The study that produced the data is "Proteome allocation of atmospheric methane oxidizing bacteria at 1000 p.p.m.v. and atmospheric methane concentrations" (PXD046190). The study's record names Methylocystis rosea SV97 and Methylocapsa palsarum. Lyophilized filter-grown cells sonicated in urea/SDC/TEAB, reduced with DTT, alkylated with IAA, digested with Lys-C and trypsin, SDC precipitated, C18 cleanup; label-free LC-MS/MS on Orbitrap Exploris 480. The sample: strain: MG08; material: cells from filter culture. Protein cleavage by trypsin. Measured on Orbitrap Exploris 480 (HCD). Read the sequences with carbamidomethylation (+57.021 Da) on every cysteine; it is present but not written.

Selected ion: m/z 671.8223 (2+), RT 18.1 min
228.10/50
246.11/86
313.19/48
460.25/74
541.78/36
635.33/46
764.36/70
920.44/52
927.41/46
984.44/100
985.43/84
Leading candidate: SGTLGYEAAAQM[+15.9949]K
Certainty: fairly high, 90%
Also possible: none in contention
Modified residues: oxidation on M12 | Molecular formula: C56H91N15O21S | Precursor mass error: +4.9 ppm | Bond coverage: 5 of 12 | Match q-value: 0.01 | Source protein: Succinate--CoA ligase [ADP-forming] subunit alpha (sucD, A0A1I3VVX0) | Position in protein: 158-170 | Species: Methylocapsa palsarum | Stretches of unproven order: S1-T3, A8-K13
Fragment assignments: 984.44: y9+, 246.11: b3+, 764.36: y7+, 920.44: y9-CH4SO+, 228.10: b3-H2O+, 927.41: y8+, 635.33: y6+